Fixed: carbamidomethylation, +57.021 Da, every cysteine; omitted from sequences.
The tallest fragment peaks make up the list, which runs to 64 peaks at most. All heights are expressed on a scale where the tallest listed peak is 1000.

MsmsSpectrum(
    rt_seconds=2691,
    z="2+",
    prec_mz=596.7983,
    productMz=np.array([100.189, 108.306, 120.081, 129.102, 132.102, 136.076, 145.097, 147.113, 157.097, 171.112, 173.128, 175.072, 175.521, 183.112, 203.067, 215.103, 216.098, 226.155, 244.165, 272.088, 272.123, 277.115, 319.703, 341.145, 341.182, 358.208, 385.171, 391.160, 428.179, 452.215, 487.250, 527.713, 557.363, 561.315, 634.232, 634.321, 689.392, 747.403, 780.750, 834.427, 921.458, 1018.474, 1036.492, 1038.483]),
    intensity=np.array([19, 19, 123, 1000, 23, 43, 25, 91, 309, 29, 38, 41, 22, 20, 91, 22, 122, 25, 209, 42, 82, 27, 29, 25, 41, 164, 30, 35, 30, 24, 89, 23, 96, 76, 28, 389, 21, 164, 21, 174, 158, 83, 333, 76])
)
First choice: GVDSSIFQ(deam)NPK
ID confidence: 0.98
Modifications: deamidation on Q8
Chemical formula: C52H81N13O19
Matched intensity: 82%
Cleavages seen: 9 of 10
Source protein: Activating signal cointegrator 1 complex subunit 1 (ASCC1, Q8N9N2)
Species: Homo sapiens
Precursor neutral mass: 1191.582 Da
Peak identities: [(147.11, "y(1)"), (244.17, "y(2)"), (358.21, "y(3)"), (487.25, "y(4)"), (634.32, "y(5)"), (747.40, "y(6)"), (834.43, "y(7)"), (921.46, "y(8)"), (1036.49, "y(9)"), (157.10, "b(2)"), (272.12, "b(3)"), (226.16, "y(2)-H2O"), (341.18, "y(3)-NH3"), (1018.47, "y(9)-H2O"), (341.15, "b(4)-H2O"), (428.18, "b(5)-H2O"), (129.10, "a(2)"), (175.07, "int SS"), (203.07, "int DS"), (215.10, "int VD"), (277.12, "int FQ(deam)"), (391.16, "int FQ(deam)N"), (120.08, "Imm-F")]

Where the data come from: Derived from Homo sapiens. Recorded for this sample: strain: SUP-B15; material: cells; extract: HLA class I bound peptides (immunoprecipitation); method: Q Exactive. How were the ions fragmented? By HCD.